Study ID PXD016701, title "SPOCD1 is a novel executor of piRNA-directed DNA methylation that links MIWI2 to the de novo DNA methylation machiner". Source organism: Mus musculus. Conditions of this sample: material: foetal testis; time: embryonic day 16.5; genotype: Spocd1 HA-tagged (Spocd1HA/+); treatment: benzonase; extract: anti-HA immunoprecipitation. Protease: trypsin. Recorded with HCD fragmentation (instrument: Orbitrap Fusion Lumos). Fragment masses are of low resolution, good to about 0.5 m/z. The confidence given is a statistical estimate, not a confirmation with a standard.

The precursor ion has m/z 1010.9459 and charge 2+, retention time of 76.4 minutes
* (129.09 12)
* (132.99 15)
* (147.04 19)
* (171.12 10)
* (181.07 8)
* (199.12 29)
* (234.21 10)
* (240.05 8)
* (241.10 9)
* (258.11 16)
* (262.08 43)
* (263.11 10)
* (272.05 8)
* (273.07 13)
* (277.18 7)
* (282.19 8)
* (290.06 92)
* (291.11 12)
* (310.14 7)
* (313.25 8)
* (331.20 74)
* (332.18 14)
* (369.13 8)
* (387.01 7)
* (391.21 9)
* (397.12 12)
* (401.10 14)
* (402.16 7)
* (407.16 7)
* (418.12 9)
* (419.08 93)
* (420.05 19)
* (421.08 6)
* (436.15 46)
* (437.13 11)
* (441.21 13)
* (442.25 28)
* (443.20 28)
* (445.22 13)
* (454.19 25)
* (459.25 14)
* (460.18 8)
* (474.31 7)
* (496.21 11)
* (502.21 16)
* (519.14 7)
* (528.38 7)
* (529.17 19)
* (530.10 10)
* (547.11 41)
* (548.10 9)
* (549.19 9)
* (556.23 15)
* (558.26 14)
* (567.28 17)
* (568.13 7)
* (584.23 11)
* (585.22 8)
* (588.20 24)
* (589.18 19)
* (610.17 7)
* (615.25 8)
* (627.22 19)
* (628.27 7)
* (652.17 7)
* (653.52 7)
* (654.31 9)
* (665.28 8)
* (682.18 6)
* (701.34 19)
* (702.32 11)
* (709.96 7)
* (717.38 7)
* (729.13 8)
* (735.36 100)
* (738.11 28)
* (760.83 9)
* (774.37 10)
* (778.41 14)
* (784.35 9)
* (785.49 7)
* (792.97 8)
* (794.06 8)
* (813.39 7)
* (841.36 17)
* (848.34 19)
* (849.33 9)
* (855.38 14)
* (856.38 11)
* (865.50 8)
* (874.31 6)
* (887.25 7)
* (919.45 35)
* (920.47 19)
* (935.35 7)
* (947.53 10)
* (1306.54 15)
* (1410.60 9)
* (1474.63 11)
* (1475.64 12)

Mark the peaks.
129.09	y1-H2O
132.99	a1
147.04	y1
234.21	y2
262.08	a2
272.05	b2-H2O
290.06	b2
313.25	y3-H2O
331.20	y3
391.21	a3
401.10	b3-H2O
419.08	b3
420.05	b3 iso1
441.21	y4-H2O
459.25	y4
519.14	a4
529.17	b4-H2O
547.11	b4
548.10	b4 iso1
588.20	y5
627.22	b5-NH3
628.27	b5-NH3 iso1
701.34	y6
702.32	y6 iso1
717.38	a6
738.11	y13++
792.97	y14-H2O++
848.34	y7
849.33	y7 iso1
874.31	b7
919.45	y8
920.47	y8 iso1
1474.63	y13
1475.64	y13 iso1

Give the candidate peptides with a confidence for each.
{"C[Carbamidomethyl]EEQPTEDIAM[Oxidation]IEQPSK": 0.99}